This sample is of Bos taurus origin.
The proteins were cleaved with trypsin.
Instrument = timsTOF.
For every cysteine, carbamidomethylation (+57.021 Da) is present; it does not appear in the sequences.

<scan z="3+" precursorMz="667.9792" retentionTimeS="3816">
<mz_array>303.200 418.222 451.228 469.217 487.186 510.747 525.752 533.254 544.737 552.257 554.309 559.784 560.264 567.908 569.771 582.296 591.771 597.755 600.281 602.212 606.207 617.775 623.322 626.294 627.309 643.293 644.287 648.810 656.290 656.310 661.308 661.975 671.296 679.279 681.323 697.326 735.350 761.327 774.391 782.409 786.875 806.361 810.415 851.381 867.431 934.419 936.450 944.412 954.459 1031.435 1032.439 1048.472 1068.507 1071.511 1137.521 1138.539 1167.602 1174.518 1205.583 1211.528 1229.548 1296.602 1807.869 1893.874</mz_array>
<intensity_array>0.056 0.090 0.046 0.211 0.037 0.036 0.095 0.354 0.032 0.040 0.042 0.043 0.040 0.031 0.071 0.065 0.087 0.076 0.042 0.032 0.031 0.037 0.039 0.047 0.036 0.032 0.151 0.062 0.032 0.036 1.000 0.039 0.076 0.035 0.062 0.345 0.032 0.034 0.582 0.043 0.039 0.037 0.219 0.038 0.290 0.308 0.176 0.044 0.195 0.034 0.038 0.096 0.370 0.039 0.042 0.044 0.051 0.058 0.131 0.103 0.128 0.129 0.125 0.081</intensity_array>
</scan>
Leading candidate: SLMHLDLGSNCLQDDGVK
Estimated confidence: confident
Elemental formula: C82H136N24O30S2; Calculated monoisotopic mass: 2000.9296 Da; Explained intensity: 70%; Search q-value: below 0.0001; Measured neutral mass: 2000.916 Da
Assignments: 303.200 is y3 | 418.222 is y4 | 469.217 is b4 | 525.752 is b10-H2O++ | 533.254 is y5 | 554.309 is a5 | 582.296 is b5 | 643.293 is y6-H2O | 644.287 is y6-NH3 | 661.308 is y6 | 661.975 is prec-H2O+++ | 697.326 is b6 | 735.350 is b13++ | 774.391 is y7 | 810.415 is b7 | 867.431 is b8 | 934.419 is y8 | 936.450 is b9-H2O | 954.459 is b9 | 1031.435 is y9-NH3 | 1032.439 is y9-NH3 iso1 | 1048.472 is y9 | 1068.507 is b10 | 1174.518 is y11-H2O | 1211.528 is b11-NH3